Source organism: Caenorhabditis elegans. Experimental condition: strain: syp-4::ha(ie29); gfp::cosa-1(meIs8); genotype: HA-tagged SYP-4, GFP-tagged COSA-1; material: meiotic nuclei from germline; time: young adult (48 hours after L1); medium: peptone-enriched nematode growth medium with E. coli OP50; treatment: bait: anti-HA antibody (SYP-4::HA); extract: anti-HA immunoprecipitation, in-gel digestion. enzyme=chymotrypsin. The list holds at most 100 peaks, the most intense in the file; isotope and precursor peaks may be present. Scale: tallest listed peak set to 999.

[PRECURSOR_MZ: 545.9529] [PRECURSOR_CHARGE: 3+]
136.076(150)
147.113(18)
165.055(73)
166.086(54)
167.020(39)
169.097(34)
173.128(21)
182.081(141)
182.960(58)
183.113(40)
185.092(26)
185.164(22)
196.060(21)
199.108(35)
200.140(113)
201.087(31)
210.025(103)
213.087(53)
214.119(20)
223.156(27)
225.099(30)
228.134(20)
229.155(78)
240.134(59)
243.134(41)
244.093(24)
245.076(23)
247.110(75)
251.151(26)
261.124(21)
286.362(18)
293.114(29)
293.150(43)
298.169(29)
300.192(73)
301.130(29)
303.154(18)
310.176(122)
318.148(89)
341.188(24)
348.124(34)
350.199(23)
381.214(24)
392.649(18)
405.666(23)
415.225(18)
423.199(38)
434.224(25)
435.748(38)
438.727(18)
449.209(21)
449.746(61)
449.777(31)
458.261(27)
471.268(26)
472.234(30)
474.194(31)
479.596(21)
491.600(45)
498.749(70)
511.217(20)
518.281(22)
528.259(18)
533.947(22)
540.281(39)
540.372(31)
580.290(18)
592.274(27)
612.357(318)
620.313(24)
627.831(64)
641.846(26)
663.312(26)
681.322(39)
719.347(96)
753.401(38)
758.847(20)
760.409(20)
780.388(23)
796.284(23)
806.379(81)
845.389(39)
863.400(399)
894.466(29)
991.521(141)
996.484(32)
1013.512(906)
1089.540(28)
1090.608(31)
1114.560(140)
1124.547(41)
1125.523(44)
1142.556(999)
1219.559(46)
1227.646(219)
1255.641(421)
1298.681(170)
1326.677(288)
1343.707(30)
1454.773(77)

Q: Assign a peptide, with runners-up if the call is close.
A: RRALDSAQDELAKY
Estimated confidence: 99%

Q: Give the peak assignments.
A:
182.081,y1
310.176,y2
381.214,y3
612.357,b5
350.199,b6++
449.746,b8++
1013.512,b9
1142.556,b10
1255.641,b11
1326.677,b12
1454.773,b13
293.150,y2-NH3
298.169,b5-NH3++
753.401,b7-NH3
996.484,b9-NH3
498.749,b9-NH3++
1124.547,b10-H2O
1125.523,b10-NH3
1114.560,a10
1227.646,a11
1298.681,a12
540.281,parent-NH3+++
200.140,internal-AK
243.134,internal-EL
244.093,internal-QD
245.076,internal-DE
136.076,Y immonium